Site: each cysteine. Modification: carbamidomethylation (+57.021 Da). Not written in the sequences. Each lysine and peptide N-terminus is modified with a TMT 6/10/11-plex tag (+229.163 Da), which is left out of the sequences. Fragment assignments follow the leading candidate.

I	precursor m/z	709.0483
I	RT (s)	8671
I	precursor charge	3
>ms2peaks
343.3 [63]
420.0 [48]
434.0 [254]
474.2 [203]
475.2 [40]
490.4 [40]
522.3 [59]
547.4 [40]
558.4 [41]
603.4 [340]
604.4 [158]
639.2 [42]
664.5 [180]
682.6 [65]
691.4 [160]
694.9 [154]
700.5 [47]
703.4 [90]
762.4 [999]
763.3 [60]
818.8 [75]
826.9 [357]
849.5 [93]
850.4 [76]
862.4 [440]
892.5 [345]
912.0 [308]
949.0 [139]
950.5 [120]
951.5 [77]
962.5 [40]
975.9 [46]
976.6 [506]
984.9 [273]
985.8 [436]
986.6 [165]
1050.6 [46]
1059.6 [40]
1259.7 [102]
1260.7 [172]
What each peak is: {"y5": 603.4, "y7": 849.5, "y8": 950.5, "y11": 1259.7, "y14 2+": 818.8, "b1": 343.3, "b2": 490.4, "b3": 547.4, "b5 2+": 434.0, "b9 2+": 639.2, "b11 2+": 762.4, "b12 2+": 826.9, "b13 2+": 862.4, "y6-H2O": 700.5, "b7-NH3": 1059.6, "a4": 682.6, "parent-H2O 3+": 703.4, "y5 iso1": 604.4, "y8 iso1": 951.5}
Candidate: LFGYRPLVTMDEAVER - high
Calculated mass: 2124.1241 Da; Precursor error: -0.5 ppm; Share of listed intensity explained: 50%; Bond coverage: 9 of 15; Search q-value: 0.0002; From protein: Sterol-4-alpha-carboxylate 3-dehydrogenase, decarboxylating (Nsdhl, Q9R1J0); Residues: 335-350; Measured neutral mass: 2124.123 Da

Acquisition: The sample material stems from Mus musculus. The sample: strain: NIH3T3; material: cell lysate; extract: biotinylated 20(S)-hydroxycholesterol probe pulldown; method: TMT6plex labelling, real-time search. Proteins were digested with trypsin. Spectra were acquired by CID fragmentation. The fragment scans are low resolution (about ±0.5 m/z).